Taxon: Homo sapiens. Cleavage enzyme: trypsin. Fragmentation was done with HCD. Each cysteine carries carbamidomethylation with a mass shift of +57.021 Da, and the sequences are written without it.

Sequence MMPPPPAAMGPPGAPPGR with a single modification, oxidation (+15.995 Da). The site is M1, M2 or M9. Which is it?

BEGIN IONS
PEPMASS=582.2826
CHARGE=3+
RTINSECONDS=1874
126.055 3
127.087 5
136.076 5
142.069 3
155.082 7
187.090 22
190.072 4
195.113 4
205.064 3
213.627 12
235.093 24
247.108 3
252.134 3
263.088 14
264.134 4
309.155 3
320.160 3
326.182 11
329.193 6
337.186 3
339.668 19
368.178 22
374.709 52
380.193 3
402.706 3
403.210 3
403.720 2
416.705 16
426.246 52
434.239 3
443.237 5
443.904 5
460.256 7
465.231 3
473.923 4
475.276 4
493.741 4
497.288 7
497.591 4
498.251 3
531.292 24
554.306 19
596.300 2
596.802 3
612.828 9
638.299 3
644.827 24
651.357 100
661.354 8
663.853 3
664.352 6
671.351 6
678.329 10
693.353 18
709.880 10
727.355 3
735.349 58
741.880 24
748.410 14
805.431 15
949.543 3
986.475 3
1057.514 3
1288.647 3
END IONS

For y14++ at 644.827, y15++ at 693.353 and y16++ at 741.880, M9 gives a match and placement on M2 gives none. Putting the modification on M9 matches y14++ at 644.827, y15++ at 693.353 and y16++ at 741.880; putting it on M1 does not. MMPPPPAAM(+15.99)GPPGAPPGR, with M9 as the site.

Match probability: 98%
Labelled peaks:
ion	m/z
GP-CO internal	127.087
GP internal	155.082
PP internal	195.113
M(+15.99)G internal	205.064
y4++	213.627
a2	235.093
GPP internal	252.134
b2	263.088
GPPG internal	309.155
y7++	326.182
y3	329.193
PPAA internal	337.186
y8++	374.709
y4	426.246
PPPAA internal	434.239
PPPPA internal	460.256
y5	497.288
PPPPAA internal	531.292
y6	554.306
y13++	596.300
y13++ isotope	596.802
y14-CH4SO++	612.828
y14++	644.827
y7	651.357
y15-CH4SO++	661.354
y15++	693.353
y16-CH4SO++	709.880
y16++	741.880
y8	748.410
y9	805.431
y14	1288.647